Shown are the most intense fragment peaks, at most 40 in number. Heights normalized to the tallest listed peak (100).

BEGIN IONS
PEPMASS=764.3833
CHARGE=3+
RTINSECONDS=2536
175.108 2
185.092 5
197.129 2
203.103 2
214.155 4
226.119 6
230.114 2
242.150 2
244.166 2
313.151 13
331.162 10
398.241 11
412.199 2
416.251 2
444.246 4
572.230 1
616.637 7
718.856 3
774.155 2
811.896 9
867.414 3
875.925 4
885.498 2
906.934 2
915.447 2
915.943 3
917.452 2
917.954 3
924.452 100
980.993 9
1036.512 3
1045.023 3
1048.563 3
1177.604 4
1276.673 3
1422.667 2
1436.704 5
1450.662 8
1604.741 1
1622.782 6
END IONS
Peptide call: TTQIPQWC[Carbamidomethyl]VEYMRSLPGPK - 99%
Modifications: carbamidomethylation on C8 | Chemical formula: C102H159N27O29S2 | Measured neutral mass: 2290.128 Da
Labelled peaks:
y2 +PK	244.166
y4 +PG	398.241
y8	885.498
y9 +Y	1048.563
y10 +E	1177.604
y11 +V	1276.673
y12 +C[Carbamidomethyl]	1436.704
y12²⁺	718.856
y13 +W	1622.782
y13²⁺	811.896
y14²⁺ +Q	875.925
y15²⁺ +P	924.452
y16²⁺ +I	980.993
y17²⁺ +Q	1045.023
b2 +TT	203.103
b3 +Q	331.162
b4 +I	444.246
y14-NH3²⁺	867.414
y15-H2O²⁺	915.447
y15-NH3²⁺	915.943
y17-NH3²⁺	1036.512
b2-H2O	185.092
b3-H2O	313.151
a2	175.108
a4	416.251
QI-CO internal	214.155
PQ internal	226.119
TQ internal	230.114
QI internal	242.150
PQW internal	412.199
PQWC[Carbamidomethyl] internal	572.230

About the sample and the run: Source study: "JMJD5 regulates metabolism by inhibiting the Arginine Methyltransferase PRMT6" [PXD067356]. Species listed for the study: Homo sapiens and Mus musculus. Conditions of this sample: genotype: JMJD5 catalytically dead mutant. The enzyme used for digestion was trypsin. Spectra were recorded on Orbitrap Fusion Lumos using HCD fragmentation.